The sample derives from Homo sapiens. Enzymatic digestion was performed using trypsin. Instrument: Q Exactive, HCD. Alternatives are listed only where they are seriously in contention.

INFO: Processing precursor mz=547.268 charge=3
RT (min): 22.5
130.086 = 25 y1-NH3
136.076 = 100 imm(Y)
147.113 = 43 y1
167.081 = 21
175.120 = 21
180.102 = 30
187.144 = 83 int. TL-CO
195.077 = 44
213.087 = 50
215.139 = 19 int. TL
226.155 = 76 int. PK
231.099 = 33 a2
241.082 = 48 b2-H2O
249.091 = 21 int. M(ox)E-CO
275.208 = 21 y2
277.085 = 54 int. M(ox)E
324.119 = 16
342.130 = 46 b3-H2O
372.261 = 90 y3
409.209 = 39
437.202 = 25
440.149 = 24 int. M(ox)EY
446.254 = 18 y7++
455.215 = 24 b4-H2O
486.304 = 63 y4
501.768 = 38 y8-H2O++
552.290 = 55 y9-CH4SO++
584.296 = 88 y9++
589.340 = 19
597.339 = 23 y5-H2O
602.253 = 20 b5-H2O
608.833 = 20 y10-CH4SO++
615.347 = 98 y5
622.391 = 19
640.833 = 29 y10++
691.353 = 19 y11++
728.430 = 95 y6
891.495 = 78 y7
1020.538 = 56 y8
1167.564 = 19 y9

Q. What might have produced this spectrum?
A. EETLM(ox)EYLENPKK, firm

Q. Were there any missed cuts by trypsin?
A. The chain stayed uncut after K12, which makes 1.

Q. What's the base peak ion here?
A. m/z 136.076 represents imm(Y), namely the immonium ion of tyrosine.

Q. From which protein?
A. Cytochrome c (CYCS, P62894, Bos taurus), residues 62 to 74 (not unique: other genes encoding it, 1).

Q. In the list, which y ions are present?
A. y1, y2, y3, y4, y5, y6, y7, y8, y9, y10 and y11.